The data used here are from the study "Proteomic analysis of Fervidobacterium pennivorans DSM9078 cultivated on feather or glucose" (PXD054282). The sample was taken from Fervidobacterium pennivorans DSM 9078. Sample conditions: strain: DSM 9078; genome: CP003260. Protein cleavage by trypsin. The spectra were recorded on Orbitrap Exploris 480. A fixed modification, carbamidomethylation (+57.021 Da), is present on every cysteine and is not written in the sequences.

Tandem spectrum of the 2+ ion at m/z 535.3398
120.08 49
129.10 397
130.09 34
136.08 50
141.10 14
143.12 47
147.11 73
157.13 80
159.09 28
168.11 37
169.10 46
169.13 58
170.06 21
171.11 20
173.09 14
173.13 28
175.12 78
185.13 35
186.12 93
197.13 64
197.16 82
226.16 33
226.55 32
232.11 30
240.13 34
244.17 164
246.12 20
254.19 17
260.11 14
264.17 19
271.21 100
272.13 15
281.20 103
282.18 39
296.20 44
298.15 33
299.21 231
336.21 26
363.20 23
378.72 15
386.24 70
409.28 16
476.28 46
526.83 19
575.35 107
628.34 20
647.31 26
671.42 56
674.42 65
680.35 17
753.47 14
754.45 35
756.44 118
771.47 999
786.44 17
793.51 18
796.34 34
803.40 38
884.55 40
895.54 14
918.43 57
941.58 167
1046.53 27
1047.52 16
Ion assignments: 175.12 y1, 363.20 y3, 476.28 y4, 575.35 y5, 674.42 y6, 771.47 y7, 386.24 y7++, 884.55 y8, 941.58 y9, 186.12 b2, 299.21 b3, 754.45 y7-NH3, 168.11 b2-H2O, 169.10 b2-NH3, 281.20 b3-H2O, 271.21 a3, 526.83 parent-NH3++, 143.12 internal GI-CO, 169.13 internal PV-CO, 171.11 internal GI, 197.13 internal PV, 296.20 internal PVV, 409.28 internal IPVV
Likeliest peptide: KGIPVVITSR
Chance of being right: 99%
Other contenders: none
Chemical formula: C48H88N14O13 | Precursor error: -0.5 ppm | Share of listed intensity explained: 57% | Bonds covered: 8 of 9 | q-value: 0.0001 | Stretches of unproven order: T8-S9